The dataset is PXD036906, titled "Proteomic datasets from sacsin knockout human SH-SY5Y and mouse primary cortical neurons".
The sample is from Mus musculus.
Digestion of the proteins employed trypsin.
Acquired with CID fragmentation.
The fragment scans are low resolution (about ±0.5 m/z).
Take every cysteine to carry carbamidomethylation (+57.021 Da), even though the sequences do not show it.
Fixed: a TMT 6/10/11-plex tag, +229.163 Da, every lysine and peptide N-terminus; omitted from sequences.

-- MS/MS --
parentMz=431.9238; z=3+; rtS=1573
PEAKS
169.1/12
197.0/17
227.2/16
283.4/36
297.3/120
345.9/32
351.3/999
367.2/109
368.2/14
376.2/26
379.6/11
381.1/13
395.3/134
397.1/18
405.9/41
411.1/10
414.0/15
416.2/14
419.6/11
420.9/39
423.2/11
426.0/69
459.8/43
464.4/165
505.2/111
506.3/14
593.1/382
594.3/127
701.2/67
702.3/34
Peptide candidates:
- HPEPVEK - secure, 99%
Modified residues: only the fixed ones
Molecular formula: C53[13C]8H98N12[15N]2O16
Calculated mass: 1292.7494 Da
Intensity explained: 90%
Bonds covered: 5 of 6
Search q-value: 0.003
Protein's organism: Mus musculus
Observed mass: 1292.750 Da
Fragment annotation: 297.3 -> b3^2+ | 345.9 -> b4^2+ | 351.3 -> y4^2+ | 367.2 -> b1 | 368.2 -> b1 iso1 | 376.2 -> y1 | 395.3 -> b5^2+ | 426.0 -> precursor-18^3+ | 459.8 -> b6^2+ | 464.4 -> y6^2+ or b2 | 505.2 -> y2 | 506.3 -> y2 iso1 | 593.1 -> b3 | 594.3 -> b3 iso1 | 701.2 -> y4 | 702.3 -> y4 iso1